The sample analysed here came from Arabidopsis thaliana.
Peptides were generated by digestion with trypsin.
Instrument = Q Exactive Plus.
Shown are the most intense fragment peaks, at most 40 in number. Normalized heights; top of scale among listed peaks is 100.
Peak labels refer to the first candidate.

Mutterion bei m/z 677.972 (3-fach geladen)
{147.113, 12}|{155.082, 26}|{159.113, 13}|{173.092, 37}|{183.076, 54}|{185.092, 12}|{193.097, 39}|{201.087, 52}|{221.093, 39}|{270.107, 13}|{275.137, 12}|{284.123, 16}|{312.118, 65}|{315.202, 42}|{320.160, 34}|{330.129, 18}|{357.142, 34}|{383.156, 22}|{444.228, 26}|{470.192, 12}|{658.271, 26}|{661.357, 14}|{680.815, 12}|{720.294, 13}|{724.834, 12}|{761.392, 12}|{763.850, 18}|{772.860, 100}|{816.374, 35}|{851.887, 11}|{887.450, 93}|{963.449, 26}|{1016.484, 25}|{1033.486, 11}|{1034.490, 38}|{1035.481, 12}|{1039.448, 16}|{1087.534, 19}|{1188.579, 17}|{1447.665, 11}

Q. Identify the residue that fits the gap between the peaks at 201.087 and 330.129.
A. The residue matching the gap of 129.042 is glutamate (E), residue mass 129.043.

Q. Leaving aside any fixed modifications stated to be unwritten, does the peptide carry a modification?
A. No reportable modification.

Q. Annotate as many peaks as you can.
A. 772.860 (y14++), 887.450 (y7+), 312.118 (b3-H2O+), 183.076 (b2-H2O+), 201.087 (b2+), 173.092 (a2+), 816.374 (y15++), 357.142 (internal-PSGD), 444.228 (y7++), 1016.484 (y8+), 383.156 (b4-H2O+), 1087.534 (y9+), 330.129 (b3+), 763.850 (y14-H2O++), 1188.579 (y10+), 661.357 (y5+), 147.113 (y1+), 680.815 (y12++), 470.192 (b5-H2O+), 185.092 (internal-SP), 851.887 (y16++), 1447.665 (y13+)

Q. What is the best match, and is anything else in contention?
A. EAEASPSGDTAEPEEKQEK, probability 99%

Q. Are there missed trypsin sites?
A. 1 skipped, after K16.